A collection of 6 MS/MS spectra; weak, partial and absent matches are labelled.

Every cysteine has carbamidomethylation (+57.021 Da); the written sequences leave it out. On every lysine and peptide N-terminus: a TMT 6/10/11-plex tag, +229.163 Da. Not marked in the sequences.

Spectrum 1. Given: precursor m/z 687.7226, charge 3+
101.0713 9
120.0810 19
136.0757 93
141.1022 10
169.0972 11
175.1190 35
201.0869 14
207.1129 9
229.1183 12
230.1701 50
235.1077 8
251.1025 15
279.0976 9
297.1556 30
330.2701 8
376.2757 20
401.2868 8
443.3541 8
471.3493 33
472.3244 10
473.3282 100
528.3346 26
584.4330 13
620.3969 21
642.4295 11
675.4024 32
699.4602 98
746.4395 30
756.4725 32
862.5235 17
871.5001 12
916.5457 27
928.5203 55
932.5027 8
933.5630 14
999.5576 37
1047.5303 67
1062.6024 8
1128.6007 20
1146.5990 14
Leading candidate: no peptide assigned

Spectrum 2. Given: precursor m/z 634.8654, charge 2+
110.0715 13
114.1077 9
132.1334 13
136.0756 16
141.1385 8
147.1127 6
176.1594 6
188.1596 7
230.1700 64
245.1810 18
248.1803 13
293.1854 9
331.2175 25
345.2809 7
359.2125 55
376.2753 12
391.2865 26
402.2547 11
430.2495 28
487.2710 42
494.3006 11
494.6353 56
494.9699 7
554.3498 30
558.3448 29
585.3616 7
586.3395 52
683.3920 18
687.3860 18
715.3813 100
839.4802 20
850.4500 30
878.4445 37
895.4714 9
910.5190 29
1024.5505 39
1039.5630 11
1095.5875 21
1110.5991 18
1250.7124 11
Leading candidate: no confident match

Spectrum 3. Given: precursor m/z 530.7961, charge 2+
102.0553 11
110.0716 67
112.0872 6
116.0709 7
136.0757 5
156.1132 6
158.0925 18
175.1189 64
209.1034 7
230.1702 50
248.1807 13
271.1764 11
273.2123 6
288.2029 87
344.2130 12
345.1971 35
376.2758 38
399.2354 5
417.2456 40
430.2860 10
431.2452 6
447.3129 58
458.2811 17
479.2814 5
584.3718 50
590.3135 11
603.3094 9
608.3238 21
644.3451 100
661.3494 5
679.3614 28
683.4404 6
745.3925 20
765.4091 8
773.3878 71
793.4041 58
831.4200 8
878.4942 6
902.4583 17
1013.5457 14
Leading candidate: DIADEIR
Estimated confidence: 80%
Competing matches: none of these (prob. 20%)
Assignments: 644.3451 [b4], 288.2029 [y2], 773.3878 [b5], 175.1189 [y1], 230.1702 [cleaved tag], 417.2456 [y3], 345.1971 [b1], 745.3925 [a5], 158.0925 [y1-NH3], 458.2811 [b2], 102.0553 [imm. E], 271.1764 [y2-NH3], 430.2860 [a2], 603.3094 [y5], 112.0872 [imm. R-NH3], 399.2354 [y3-H2O]

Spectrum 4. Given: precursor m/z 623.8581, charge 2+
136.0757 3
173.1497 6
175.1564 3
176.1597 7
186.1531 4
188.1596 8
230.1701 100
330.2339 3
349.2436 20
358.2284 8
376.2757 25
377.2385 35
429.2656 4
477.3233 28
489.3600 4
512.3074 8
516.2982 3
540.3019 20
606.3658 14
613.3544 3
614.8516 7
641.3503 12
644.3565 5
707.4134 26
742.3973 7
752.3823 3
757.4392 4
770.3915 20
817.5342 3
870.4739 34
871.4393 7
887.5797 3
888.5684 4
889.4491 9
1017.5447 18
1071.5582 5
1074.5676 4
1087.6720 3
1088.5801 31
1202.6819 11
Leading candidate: no confident match

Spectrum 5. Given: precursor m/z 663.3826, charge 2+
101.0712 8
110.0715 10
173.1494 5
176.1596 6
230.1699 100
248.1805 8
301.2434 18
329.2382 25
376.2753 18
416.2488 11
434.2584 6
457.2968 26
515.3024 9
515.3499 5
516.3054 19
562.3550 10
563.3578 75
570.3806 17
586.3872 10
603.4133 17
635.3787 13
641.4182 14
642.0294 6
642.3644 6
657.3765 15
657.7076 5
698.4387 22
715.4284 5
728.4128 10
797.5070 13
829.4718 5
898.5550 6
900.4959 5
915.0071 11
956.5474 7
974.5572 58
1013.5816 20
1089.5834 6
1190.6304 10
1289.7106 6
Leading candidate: no reliable match

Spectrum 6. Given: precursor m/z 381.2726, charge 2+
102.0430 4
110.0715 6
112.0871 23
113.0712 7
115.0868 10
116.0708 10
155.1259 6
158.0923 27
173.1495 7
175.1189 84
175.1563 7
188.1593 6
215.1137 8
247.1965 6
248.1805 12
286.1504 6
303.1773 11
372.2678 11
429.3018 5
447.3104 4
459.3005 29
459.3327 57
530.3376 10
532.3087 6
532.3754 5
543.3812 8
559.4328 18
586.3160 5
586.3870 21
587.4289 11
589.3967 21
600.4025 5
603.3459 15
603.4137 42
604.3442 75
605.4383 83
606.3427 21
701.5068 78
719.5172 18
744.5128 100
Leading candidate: none found

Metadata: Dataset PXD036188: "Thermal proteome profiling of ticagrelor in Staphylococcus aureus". Organism of origin: Staphylococcus aureus. Two-dimensional thermal proteome profiling (temperature and ticagrelor concentration) was used to find proteins whose stability or abundance changes when Staphylococcus aureus lysate or live cells are exposed to the antiplatelet drug ticagrelor. This was part of a study of drug combinations in Gram-positive bacteria, where ticagrelor synergised with cationic antibiotics. The proteins were cleaved with trypsin. The experiment used Q Exactive as its mass spectrometer.